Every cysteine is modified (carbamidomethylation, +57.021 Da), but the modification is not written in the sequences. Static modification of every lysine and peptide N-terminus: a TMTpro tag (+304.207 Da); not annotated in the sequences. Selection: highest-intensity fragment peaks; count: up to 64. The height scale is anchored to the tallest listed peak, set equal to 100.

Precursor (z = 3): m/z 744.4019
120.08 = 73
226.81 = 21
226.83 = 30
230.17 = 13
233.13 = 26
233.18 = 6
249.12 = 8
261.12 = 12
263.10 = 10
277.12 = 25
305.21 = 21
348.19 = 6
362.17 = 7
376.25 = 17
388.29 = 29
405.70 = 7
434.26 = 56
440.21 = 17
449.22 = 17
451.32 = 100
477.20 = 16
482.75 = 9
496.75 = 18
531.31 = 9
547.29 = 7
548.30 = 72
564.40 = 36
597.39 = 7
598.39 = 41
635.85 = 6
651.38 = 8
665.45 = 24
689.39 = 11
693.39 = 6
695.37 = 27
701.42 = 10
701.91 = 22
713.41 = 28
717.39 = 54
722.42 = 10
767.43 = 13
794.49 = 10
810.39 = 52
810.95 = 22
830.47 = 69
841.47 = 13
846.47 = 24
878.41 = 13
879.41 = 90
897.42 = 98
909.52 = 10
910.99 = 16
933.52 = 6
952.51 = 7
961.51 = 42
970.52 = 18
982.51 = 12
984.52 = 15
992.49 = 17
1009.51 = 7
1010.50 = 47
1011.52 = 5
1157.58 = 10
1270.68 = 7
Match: EPWLMPYTDETLK, almost certain, 99%
Modified residues: only the fixed ones
Elemental formula: C91[13C]14H161N17[15N]4O29S
Calculated mass: 2230.1841 Da
Bond coverage: 10 of 12
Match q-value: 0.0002
Observed mass: 2230.184 Da
Assigned peaks:
mz,ion
305.21,whole tag
362.17,int(PYT)
434.26,b1
451.32,y1
477.20,int(PYTD)
531.31,b2
564.40,y2
635.85,y8++
665.45,y3
689.39,a3
717.39,b3
794.49,y4
830.47,b4
909.52,y5
933.52,a5
961.51,b5
1270.68,y8
Probably mixed in: AGDFDSLFEASMKEQDFK (4+), giving b3 548.30, y2 598.39, b4 695.37, y3 713.41, b5 810.39, y4 841.47, b6 897.42, y5 970.52, b8 1157.58

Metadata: The proteins had been digested by trypsin. For these measurements the instrument was Orbitrap Fusion Lumos.